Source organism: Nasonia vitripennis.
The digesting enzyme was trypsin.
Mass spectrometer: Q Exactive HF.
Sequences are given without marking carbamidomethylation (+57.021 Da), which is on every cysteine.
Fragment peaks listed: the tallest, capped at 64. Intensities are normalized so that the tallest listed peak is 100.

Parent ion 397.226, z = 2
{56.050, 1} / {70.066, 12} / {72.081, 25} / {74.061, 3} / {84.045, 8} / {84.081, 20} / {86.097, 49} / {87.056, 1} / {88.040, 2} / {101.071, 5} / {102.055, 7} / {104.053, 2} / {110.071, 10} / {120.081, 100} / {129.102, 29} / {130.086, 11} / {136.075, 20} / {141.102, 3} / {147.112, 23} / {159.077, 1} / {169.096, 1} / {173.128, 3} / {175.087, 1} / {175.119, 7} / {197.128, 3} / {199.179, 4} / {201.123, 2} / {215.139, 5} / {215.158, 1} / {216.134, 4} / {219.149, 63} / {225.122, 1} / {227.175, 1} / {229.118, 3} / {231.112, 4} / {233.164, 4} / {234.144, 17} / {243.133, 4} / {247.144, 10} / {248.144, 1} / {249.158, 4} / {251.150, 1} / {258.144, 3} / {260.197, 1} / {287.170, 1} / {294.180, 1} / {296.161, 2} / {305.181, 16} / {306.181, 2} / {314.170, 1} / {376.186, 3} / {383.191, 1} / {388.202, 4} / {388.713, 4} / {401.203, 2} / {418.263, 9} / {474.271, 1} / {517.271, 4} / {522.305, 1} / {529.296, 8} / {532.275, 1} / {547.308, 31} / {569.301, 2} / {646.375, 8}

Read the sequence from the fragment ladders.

The precursor at m/z 397.226 with charge 2+ has a neutral mass of 792.437 Da.

y series, reading in from the C-terminus, initial value water plus a proton (19.018):
y1 147.112: +128.094 = K
y2 234.144: +87.032 = S
y3 305.181: +71.037 = A
y4 418.263: +113.082 = L/I
y5 547.308: +129.045 = E
y6 646.375: +99.067 = V
Step from the last y ion to MH+: 147.07 = F

The b series goes from the N-terminus, and its starting value is a proton (1.007):
b2 247.144: +246.137 = a gap consistent with F + V
b3 376.186: +129.042 = E

Match = FVEIASK, mass (calc.) = 792.438 Da. The masses do not tell L from I, so that choice is not read from the ladders.

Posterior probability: 99%
Labelled peaks:
y1	147.112
y2	234.144
y3	305.181
y4	418.263
y5	547.308
y6	646.375
b2	247.144
b3	376.186
y1-H2O	129.102
y1-NH3	130.086
y2-H2O	216.134
y3-H2O	287.170
y4-NH3++	201.123
y5-H2O	529.296
a2	219.149
p-NH3++	388.713
internal-AS	159.077
internal-EI-CO	215.139
internal-EI-H2O	225.122
internal-VE	229.118
internal-EI	243.133
internal-EIA-H2O	296.161
internal-EIA	314.170
internal-EIAS	401.203
imm(V)	72.081
imm(E-H2O)	84.045
imm(K-NH3)	84.081
imm(L/I)	86.097
imm(E)	102.055
imm(F)	120.081